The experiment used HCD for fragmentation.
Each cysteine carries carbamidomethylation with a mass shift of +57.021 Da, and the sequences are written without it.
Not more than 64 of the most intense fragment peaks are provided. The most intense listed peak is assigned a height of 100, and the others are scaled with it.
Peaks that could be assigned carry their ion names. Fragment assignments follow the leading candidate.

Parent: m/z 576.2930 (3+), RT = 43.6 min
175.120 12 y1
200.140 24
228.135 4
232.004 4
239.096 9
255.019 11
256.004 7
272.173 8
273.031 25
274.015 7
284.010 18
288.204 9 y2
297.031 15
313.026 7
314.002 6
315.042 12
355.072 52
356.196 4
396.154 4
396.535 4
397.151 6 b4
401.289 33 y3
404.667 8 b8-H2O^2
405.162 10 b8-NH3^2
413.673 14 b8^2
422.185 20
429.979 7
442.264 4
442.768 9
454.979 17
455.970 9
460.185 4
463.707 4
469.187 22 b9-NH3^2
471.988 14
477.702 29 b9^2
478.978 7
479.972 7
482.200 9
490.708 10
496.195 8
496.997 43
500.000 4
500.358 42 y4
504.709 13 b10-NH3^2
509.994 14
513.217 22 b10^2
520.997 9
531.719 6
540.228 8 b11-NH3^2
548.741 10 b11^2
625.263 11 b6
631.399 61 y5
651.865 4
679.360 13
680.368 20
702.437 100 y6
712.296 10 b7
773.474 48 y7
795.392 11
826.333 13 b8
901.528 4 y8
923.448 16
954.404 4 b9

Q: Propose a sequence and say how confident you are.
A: GSHDLDSNQAAMVLIR
Certainty: very strong

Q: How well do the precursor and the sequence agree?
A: The m/z calculates to 576.2895, so the error is +6.0 ppm.